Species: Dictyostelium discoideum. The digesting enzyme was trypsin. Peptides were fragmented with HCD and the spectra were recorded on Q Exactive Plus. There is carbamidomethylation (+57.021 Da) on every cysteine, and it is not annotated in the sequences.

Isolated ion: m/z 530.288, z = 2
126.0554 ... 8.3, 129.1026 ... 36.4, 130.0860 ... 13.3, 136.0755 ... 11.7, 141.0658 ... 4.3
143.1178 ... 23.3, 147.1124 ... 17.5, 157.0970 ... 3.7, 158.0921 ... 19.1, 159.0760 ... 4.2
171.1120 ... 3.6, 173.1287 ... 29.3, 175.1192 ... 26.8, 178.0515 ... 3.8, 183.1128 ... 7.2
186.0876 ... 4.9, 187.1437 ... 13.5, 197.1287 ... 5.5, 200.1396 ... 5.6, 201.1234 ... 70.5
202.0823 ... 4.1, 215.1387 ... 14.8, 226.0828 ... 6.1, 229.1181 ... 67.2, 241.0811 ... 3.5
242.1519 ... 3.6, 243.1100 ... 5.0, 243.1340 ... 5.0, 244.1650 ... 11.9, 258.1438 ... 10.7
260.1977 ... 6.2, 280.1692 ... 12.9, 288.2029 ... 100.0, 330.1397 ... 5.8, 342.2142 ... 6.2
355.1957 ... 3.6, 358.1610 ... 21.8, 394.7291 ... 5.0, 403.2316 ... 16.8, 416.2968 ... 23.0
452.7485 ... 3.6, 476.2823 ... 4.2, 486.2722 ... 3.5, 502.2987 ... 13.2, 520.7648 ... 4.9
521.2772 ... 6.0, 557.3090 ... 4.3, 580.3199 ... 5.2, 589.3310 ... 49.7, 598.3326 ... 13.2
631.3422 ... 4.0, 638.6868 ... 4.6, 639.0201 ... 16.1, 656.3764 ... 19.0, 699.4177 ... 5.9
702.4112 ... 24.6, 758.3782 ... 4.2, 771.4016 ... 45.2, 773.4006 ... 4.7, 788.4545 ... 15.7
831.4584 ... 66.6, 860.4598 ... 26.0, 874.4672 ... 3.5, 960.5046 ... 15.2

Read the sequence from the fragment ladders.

The precursor at m/z 530.288 with charge 2+ has a neutral mass of 1058.561 Da.

The y series is read from the C-terminus and starts from water plus a proton (19.018):
y1 147.1124: +128.0946 = K
y2 260.1977: +113.0853 = L/I
y4 502.2987: +242.1010 = a gap consistent with N + Q
y5 589.3310: +87.0323 = S
y6 702.4112: +113.0802 = L/I
y7 831.4584: +129.0472 = E
y8 960.5046: +129.0462 = E
MH+ - last y ion: 99.06 = V

b series (read from the N-terminus; start 1.007, a proton):
b2 229.1181: +228.1108 = a gap consistent with D + L/I, or E + V, or M + P
b3 358.1610: +129.0429 = E

Together the steps give VEELS[242.1010]LK, with each open stretch written as its mass. L stands for leucine or isoleucine, which have the same mass.

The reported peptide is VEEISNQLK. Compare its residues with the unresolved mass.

The gap of 242.1010 is NQ, calculated 242.102.
Its calculated mass is 1058.561 Da, and the precursor gives 1058.561.

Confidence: 0.99
Fragment ions:
y1-18: 129.1026
y1-17: 130.0860
y1: 147.1124
a2: 201.1234
b2: 229.1181
y2: 260.1977
int SNQ: 330.1397
b3: 358.1610
y4: 502.2987
precursor-18(2+): 521.2772
y5: 589.3310
y6: 702.4112
y7: 831.4584
y8: 960.5046